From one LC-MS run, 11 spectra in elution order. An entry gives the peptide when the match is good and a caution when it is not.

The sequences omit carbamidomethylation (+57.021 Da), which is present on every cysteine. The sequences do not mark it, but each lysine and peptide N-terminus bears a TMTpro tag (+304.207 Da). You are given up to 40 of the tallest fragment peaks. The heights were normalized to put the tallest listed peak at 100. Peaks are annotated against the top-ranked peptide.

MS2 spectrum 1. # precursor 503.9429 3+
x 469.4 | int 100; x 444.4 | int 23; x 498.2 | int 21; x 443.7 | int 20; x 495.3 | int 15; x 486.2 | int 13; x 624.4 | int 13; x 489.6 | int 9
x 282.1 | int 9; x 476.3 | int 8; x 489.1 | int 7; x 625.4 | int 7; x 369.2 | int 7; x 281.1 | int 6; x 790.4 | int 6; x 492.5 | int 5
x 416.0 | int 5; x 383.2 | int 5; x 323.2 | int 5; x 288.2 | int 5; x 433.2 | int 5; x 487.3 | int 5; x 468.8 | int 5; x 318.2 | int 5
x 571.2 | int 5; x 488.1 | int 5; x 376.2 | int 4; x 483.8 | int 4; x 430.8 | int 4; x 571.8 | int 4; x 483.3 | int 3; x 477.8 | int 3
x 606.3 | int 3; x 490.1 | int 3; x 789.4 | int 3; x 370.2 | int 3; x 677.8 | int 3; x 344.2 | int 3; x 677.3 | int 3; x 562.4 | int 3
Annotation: 369.2 y3 +PPR, 789.4 y7, 443.7 y8²⁺ +P, 376.2 b1 +A, 624.4 b3 +FT, 606.3 b3-H2O, 495.3 a2, 498.2 precursor-H2O³⁺, 625.4 b3+i
First choice: AFTPPADHPPR (fairly confident, 90%)
Modified residues: only the fixed ones
Share of listed intensity explained: 26%

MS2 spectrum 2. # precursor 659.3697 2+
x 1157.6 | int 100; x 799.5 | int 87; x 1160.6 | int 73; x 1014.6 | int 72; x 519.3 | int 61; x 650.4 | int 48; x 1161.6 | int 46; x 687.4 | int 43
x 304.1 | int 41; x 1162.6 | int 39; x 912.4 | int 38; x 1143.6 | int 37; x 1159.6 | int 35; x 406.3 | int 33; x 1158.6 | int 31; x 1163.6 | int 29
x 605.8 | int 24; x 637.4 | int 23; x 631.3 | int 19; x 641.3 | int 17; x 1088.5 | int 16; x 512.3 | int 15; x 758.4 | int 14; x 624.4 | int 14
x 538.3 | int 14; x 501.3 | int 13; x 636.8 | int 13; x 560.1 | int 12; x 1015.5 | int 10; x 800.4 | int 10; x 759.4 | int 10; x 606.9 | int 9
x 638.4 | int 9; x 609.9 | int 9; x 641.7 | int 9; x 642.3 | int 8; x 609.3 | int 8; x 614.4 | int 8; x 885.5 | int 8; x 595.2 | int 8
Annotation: 304.1 y2 +ER, 631.3 y5 +PTE, 799.5 y7 +PA, 912.4 y8 +L, 406.3 b1 +T, 519.3 b2 +L, 687.4 b4 +PA, 885.5 b6 +PT, 1014.6 b7 +E, 1143.6 b8 +E, 614.4 y5-NH3, 501.3 b2-H2O, 650.4 precursor-H2O²⁺, 800.4 y7+i, 1015.5 b7+i
First choice: TLPAPTEER (confident, 99%)
Modified residues: only the fixed ones
Share of listed intensity explained: 47%

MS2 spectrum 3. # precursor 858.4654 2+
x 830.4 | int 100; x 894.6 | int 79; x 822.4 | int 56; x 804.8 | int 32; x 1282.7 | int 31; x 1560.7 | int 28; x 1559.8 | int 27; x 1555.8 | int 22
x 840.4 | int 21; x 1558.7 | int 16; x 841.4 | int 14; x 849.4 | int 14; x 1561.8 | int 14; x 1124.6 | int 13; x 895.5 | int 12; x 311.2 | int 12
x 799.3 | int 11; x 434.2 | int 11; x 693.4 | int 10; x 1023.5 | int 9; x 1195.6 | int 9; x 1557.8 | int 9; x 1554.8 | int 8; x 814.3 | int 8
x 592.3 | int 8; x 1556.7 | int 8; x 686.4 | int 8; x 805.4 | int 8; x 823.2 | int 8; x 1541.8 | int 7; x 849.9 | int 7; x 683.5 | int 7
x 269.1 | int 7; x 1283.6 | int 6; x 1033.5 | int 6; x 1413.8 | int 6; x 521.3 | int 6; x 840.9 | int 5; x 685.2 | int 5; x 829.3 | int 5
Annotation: 683.5 y6, 894.6 y9 +PGG, 1023.5 y10 +E, 1124.6 y11 +T, 1195.6 y12 +A, 1282.7 y13 +S, 434.2 b1 +E, 521.3 b2 +S, 592.3 b3 +A, 693.4 b4 +T, 822.4 b5 +E, 1033.5 b8 +PGG, 1413.8 b12, 1541.8 b13 +Q, 805.4 b5-NH3, 849.4 precursor-H2O²⁺, 823.2 b5+i, 895.5 y9+i, 1283.6 y13+i
First choice: ESATEPGGPLAVQR (confident, 99%)
Modified residues: only the fixed ones
Share of listed intensity explained: 46%

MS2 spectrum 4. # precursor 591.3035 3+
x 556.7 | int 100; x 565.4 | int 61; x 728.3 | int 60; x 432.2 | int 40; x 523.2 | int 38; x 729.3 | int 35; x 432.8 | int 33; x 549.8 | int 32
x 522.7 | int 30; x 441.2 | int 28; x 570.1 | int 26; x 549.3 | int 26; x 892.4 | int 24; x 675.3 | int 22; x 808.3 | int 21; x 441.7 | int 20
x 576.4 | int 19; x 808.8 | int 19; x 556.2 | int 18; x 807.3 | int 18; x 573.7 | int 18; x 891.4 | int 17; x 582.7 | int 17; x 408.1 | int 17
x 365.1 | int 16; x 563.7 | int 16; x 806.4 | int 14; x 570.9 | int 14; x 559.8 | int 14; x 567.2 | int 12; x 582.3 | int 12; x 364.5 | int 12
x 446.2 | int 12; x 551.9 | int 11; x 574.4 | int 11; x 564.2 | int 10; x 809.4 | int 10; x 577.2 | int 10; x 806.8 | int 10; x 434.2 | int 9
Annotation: 728.3 y6, 365.1 y6²⁺, 891.4 y7 +Y, 446.2 y7²⁺, 576.4 b3 +SLA, 441.2 b6²⁺ +M(ox)SA, 523.2 b7²⁺ +Y, 432.2 b6-H2O²⁺, 729.3 y6+i
First choice: SLAM(ox)SAYPNDVQR (fairly confident, 90%)
Modified residues: oxidation on M4
Share of listed intensity explained: 28%

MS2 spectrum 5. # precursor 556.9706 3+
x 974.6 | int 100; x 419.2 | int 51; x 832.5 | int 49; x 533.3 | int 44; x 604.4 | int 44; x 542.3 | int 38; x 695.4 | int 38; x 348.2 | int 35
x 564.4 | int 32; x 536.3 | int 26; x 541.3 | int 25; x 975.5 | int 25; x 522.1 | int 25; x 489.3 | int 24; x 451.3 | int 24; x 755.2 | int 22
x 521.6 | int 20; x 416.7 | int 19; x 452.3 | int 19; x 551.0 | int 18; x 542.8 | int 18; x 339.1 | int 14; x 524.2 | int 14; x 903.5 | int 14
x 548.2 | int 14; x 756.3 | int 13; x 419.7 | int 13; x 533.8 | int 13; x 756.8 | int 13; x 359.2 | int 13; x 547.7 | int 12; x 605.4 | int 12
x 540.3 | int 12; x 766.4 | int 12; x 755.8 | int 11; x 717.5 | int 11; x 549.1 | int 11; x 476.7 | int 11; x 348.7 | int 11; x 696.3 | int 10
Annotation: 695.4 y6, 348.2 y6²⁺, 766.4 y7 +A, 419.2 y8²⁺ +A, 476.7 y9²⁺ +D, 533.3 y10²⁺ +L, 489.3 b2 +AL, 604.4 b3 +D, 717.5 b4 +L, 832.5 b5 +D, 903.5 b6 +A, 974.6 b7 +A, 540.3 y5-H2O, 541.3 y5-NH3, 551.0 precursor-H2O³⁺, 605.4 b3+i, 696.3 y6+i, 975.5 b7+i
First choice: ALDLDAAHPQTGR (confident, 99%)
Modified residues: only the fixed ones
Share of listed intensity explained: 58%

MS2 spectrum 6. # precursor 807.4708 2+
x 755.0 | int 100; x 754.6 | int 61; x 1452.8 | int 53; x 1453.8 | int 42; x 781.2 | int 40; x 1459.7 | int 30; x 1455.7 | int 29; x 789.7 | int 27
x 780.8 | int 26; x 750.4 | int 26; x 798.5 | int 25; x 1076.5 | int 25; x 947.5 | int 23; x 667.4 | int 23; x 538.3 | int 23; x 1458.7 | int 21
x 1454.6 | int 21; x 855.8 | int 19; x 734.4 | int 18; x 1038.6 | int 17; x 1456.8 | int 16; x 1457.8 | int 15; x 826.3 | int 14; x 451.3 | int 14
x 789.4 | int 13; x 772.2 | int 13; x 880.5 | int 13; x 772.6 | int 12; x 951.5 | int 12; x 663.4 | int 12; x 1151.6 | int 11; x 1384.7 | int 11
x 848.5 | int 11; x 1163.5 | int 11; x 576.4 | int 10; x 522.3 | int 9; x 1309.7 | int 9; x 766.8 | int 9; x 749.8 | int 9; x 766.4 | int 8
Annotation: 451.3 y1 +K, 538.3 y2 +S, 667.4 y3 +E, 766.4 y4 +V, 880.5 y5 +N, 951.5 y6 +A, 1038.6 y7 +S, 1151.6 y8 +L, 663.4 b4, 734.4 b5 +A, 848.5 b6 +N, 947.5 b7 +V, 1076.5 b8 +E, 1163.5 b9 +S, 576.4 b3 or y8²⁺, 798.5 precursor-H2O²⁺
First choice: GTLSANVESK (confident, 99%)
Modified residues: only the fixed ones
Share of listed intensity explained: 29%

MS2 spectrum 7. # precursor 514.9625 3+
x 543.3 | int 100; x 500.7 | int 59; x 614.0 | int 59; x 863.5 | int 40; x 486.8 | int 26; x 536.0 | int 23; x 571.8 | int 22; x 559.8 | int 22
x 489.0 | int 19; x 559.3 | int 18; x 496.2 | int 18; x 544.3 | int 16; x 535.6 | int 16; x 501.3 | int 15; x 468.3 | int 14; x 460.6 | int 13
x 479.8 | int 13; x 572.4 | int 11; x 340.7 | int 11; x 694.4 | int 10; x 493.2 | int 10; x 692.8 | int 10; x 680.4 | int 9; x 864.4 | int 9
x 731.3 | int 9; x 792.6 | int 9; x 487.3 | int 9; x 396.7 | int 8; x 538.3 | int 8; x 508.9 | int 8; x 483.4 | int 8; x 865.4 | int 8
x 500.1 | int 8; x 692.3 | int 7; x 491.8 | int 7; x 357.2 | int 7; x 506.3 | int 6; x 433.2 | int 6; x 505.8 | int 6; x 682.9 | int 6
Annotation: 543.3 y5, 680.4 y6 +H, 340.7 y6²⁺, 433.2 y9²⁺ +GGA, 538.3 y11²⁺ +PL, 468.3 b1 +Y, 792.6 b5, 863.5 b6 +A, 500.7 b7²⁺ +H, 491.8 b7-H2O²⁺, 544.3 y5+i, 864.4 b6+i
First choice: YPLGGAHPLTGR (fairly confident, 90%)
Modified residues: only the fixed ones
Share of listed intensity explained: 42%

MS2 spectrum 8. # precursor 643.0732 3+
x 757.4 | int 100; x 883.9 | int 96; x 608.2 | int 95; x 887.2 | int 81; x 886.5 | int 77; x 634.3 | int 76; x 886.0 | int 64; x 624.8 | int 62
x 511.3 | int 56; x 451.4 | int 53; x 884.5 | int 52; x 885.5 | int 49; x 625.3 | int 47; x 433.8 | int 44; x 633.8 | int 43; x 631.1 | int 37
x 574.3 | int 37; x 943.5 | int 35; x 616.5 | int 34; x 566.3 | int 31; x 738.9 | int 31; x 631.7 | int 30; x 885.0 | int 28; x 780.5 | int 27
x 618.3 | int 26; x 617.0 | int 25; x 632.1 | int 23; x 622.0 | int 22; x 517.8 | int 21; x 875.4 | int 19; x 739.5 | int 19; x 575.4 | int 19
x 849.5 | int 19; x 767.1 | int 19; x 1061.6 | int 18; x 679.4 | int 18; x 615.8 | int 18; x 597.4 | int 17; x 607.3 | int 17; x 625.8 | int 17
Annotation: 451.4 y1 +K, 566.3 y2 +D, 679.4 y3 +I, 780.5 y4 +T, 1061.6 y7 +PAL, 433.8 b2²⁺ +KE, 517.8 b4²⁺ +PA, 574.3 b5²⁺ +L, 624.8 b6²⁺ +T, 738.9 b8²⁺ +ID, 849.5 b2-NH3, 615.8 b6-H2O²⁺
First choice: KEPALTIDK (confident, 99%)
Modified residues: only the fixed ones
Share of listed intensity explained: 24%

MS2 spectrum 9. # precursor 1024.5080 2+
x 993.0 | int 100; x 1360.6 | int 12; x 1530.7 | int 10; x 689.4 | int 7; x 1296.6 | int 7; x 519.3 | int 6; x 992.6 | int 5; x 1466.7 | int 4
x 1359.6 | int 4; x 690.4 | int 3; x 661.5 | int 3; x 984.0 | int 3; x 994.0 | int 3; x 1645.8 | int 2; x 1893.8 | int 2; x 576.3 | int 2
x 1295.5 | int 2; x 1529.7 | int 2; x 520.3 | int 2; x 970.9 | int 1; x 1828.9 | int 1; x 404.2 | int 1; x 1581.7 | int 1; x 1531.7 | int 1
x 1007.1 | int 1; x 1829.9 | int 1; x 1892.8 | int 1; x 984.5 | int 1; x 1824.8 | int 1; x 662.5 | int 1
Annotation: 1359.6 y12, 1529.7 y14 +GL, 519.3 b2 +VD, 576.3 b3 +G, 689.4 b4 +L, 661.5 a4, 520.3 b2+i, 690.4 b4+i
First choice: VDGLPGSSM(ox)TTSYWAR (fairly confident, 90%)
Modified residues: oxidation on M9
Share of listed intensity explained: 15%

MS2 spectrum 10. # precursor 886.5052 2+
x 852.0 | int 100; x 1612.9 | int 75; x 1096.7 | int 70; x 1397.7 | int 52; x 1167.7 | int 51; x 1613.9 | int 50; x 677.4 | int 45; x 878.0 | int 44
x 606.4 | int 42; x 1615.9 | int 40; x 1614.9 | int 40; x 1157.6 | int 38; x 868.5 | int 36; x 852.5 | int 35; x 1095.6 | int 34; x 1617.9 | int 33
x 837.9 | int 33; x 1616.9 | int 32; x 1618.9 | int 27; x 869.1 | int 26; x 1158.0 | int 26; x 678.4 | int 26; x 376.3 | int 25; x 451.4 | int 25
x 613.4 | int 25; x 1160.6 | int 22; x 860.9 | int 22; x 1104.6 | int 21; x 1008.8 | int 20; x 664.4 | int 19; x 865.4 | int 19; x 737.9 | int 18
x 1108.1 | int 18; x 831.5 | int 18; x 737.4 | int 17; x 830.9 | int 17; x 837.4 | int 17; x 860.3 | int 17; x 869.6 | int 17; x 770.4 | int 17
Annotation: 1095.6 y10, 376.3 b1 +A, 606.4 b3 +TE, 677.4 b4 +A, 878.0 precursor-H2O²⁺, 678.4 b4+i
First choice: ATEAPIGPWLLSGR (tentative, 60%)

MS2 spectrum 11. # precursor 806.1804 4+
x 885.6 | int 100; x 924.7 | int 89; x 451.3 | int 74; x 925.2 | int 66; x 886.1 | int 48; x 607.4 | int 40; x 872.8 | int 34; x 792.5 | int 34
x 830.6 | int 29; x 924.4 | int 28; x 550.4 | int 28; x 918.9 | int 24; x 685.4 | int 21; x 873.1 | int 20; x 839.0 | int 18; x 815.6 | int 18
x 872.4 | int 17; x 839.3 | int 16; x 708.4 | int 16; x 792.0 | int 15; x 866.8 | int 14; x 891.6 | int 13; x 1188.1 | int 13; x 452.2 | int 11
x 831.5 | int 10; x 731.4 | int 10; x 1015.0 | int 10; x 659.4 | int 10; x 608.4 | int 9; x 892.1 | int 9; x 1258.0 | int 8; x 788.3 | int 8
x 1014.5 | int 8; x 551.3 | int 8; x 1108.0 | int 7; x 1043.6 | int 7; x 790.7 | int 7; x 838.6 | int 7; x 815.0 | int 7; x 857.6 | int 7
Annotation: 451.3 y1 +K, 550.4 y2 +V, 607.4 y3 +G, 708.4 y4 +T, 731.4 b4, 830.6 b5 +V, 1015.0 b15²⁺, 1108.0 b17²⁺ +GE, 1258.0 b21²⁺, 452.2 y1+i, 551.3 y2+i, 608.4 y3+i, 831.5 b5+i
First choice: IVDVVPCFVDTVEHIGEDGGATGVK (fairly confident, 90%)
Modified residues: only the fixed ones
Share of listed intensity explained: 28%

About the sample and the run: organism=Streptomyces formicae. Sample details: material: whole-cell biomass; medium: SFM agar; time: 5 days growth. The peptides come from proteins digested with trypsin. Instrument and fragmentation method: Orbitrap Eclipse, CID. MS2 resolution: low (0.5 m/z tolerance).